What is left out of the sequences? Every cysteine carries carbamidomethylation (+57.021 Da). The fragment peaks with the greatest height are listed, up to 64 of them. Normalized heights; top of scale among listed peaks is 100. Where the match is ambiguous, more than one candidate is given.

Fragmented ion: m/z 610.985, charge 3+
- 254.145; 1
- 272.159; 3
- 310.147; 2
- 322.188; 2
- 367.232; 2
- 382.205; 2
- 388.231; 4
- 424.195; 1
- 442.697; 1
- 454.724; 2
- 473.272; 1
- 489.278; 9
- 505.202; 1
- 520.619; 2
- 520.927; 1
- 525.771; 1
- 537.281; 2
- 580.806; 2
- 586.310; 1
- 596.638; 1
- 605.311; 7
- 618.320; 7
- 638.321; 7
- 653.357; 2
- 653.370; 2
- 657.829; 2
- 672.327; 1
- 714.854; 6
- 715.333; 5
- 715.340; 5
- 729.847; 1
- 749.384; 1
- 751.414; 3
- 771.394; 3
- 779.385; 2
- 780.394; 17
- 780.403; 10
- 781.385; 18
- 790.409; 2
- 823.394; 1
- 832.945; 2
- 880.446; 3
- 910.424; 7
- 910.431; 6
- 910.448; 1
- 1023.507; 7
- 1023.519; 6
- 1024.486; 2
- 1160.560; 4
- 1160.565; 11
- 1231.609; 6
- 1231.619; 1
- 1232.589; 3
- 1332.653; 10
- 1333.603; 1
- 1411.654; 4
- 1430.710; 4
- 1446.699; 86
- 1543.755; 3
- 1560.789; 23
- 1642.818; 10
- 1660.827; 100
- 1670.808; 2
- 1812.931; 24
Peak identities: 388.23 y3+ +VNR, 489.28 y4+ +T, 618.32 y5+ +E, 781.39 y6+ +Y, 910.42 y7+ +E, 1023.51 y8+ +I, 1160.57 y9+ +H, 1231.61 y10+ +A, 1332.65 y11+ +T, 1446.70 y12+ +N, 780.39 y13++ +I, 1660.83 y14+ +T, 272.16 b3+ +GIT, 657.83 y11-H2O++, 714.85 y12-H2O++, 715.34 y12-NH3++, 771.39 y13-H2O++, 1642.82 y14-H2O+, 367.23 b4-H2O+, 653.36 b7-H2O+, 605.31 parent-NH3+++, 322.19 int(AHI), 424.20 int(NTAH)
Sequence: GITINTAHIEYETVNR (very high, 99%)
Modifications: none | Formula: C79H127N23O27 | Theoretical neutral mass: 1829.9272 Da | Bond coverage: 12 of 15 | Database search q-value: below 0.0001 | Precursor neutral mass: 1829.933 Da | Residues the ladder does not order: G1-I2, V14-R16

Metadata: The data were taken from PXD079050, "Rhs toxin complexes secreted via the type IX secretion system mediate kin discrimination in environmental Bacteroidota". The sample was obtained from Chryseobacterium nematophagum. Experimental condition: material: culture supernatant (secreted proteins); time: overnight culture; extract: TCA precipitation. Proteins were subjected to digestion with trypsin. Source instrument: timsTOF HT.